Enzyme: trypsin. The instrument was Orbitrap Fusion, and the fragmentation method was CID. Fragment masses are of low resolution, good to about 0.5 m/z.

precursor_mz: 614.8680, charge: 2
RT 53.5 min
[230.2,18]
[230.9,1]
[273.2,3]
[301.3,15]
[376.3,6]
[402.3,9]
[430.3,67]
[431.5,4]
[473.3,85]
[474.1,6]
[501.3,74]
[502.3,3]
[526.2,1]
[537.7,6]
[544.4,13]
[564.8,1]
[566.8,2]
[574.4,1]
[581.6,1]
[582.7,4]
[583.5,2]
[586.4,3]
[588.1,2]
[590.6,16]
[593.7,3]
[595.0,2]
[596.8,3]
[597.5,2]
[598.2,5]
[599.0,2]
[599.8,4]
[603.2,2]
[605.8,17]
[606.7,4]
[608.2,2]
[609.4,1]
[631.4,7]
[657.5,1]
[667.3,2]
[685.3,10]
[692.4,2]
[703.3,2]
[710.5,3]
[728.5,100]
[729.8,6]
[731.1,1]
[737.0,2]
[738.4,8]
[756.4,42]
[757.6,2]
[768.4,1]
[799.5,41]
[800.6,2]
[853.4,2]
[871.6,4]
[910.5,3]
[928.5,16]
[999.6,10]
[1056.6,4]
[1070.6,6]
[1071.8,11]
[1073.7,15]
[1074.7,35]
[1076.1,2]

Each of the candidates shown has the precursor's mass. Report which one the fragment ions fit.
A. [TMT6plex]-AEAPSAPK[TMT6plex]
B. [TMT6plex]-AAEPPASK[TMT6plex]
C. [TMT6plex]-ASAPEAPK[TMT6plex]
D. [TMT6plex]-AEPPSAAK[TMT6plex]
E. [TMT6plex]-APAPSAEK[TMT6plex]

A.

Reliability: 99%
Assigned peaks:
mz,ion
376.3,y1
544.4,y3
631.4,y4
728.5,y5
799.5,y6
928.5,y7
301.3,b1
430.3,b2
501.3,b3
598.2,b4
685.3,b5
756.4,b6
853.4,b7
710.5,y5-H2O
910.5,y7-H2O
667.3,b5-H2O
738.4,b6-H2O
273.2,a1
402.3,a2
473.3,y2 or a3
605.8,precursor-H2O(2+)
431.5,b2 iso1
502.3,b3 iso1
800.6,y6 iso1